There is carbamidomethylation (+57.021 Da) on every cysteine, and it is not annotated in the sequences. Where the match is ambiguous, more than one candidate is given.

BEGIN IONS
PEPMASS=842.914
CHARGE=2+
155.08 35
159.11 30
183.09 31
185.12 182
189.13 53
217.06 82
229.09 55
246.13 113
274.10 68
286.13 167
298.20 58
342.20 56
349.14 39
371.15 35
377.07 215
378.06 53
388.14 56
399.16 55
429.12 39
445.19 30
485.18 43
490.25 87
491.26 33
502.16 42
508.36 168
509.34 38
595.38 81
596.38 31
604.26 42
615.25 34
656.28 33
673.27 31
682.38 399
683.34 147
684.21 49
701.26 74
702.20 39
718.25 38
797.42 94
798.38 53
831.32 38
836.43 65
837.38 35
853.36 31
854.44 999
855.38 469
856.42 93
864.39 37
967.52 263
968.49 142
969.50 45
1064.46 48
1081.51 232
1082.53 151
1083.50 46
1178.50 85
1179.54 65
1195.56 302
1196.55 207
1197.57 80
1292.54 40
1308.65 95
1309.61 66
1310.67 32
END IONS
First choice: SECLNNIGDSSPLIR[Label:13C(6)15N(4)]
Probability correct: 99%
Other candidates: none
Molecular formula: C62[13C]6H115N17[15N]4O26S; Calculated mass: 1683.8126 Da; Share of listed intensity explained: 79%; From protein: Transportin-1 (TNPO1, Q92973); Residues whose order the peaks leave open: S1-E2, P12-L13
Annotation: 185.12 y1; 298.20 y2; 508.36 y4; 595.38 y5; 682.38 y6; 797.42 y7; 399.16 y7^2; 854.44 y8; 967.52 y9; 1081.51 y10; 1195.56 y11; 1308.65 y12; 217.06 b2; 377.07 b3; 490.25 b4; 604.26 b5; 718.25 b6; 831.32 b7; 836.43 y8-18; 1064.46 y10-17; 1178.50 y11-17; 701.26 b6-17; 189.13 a2; 349.14 a3; 378.06 b3 13C; 509.34 y4 13C; 596.38 y5 13C; 683.34 y6 13C; 702.20 b6-17 13C; 798.38 y7 13C; 855.38 y8 13C; 968.49 y9 13C; 1082.53 y10 13C; 1179.54 y11-17 13C; 1196.55 y11 13C; 1309.61 y12 13C

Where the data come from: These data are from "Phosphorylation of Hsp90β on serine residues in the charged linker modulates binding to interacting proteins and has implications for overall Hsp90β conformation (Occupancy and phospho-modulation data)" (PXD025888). Sample organism: Homo sapiens. Instrument used: Orbitrap Fusion. Fragment masses are of low resolution, good to about 0.5 m/z.